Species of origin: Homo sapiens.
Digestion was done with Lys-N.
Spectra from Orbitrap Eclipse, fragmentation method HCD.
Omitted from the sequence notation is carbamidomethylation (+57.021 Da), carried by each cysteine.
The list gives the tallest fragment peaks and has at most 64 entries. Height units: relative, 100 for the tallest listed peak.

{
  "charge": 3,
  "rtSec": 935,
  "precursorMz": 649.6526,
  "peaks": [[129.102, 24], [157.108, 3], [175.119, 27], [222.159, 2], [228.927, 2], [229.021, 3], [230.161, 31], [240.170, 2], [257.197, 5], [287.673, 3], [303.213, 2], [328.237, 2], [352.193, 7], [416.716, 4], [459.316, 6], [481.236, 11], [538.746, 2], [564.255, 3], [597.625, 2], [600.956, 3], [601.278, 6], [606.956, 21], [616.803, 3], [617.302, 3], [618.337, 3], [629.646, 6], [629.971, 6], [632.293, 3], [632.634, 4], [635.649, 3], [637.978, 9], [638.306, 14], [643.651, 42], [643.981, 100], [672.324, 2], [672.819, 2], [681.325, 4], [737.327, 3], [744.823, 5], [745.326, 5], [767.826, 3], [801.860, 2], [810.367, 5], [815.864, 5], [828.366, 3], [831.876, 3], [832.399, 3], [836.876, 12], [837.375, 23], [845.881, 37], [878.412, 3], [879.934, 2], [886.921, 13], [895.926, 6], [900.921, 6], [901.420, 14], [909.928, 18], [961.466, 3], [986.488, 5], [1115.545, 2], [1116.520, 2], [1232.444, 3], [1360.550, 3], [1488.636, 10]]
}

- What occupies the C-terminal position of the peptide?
  R = arginine.

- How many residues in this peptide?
  Residue count: 15.

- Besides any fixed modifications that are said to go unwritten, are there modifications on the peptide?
  Negative.

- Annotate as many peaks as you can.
  175.119 is y1; 459.316 is y3; 230.161 is y3^2+; 287.673 is y4^2+; 352.193 is y5^2+; 416.716 is y6^2+; 961.466 is y7; 481.236 is y7^2+; 538.746 is y8^2+; 616.803 is y9^2+; 681.325 is y10^2+; 810.367 is y12^2+; 845.881 is y13^2+; 564.255 is y13^3+; 909.928 is y14^2+; 606.956 is y14^3+; 257.197 is b2; 129.102 is b2^2+; 328.237 is b3; 986.488 is b8; 1115.545 is b9; 1488.636 is b12; 744.823 is b12^2+; 886.921 is b14^2+; 157.108 is y1-H2O; 672.324 is y10-H2O^2+; 672.819 is y10-NH3^2+; 737.327 is y11-NH3^2+; 801.860 is y12-NH3^2+; 836.876 is y13-H2O^2+; 837.375 is y13-NH3^2+; 900.921 is y14-H2O^2+; 901.420 is y14-NH3^2+; 240.170 is b2-NH3; 878.412 is b14-NH3^2+; 643.651 is parent-H2O^3+; 643.981 is parent-NH3^3+; 617.302 is y9^2+ isotope; 745.326 is b12^2+ isotope

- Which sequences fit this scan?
  KKAEEERDEEEDKRR
Probability: 0.99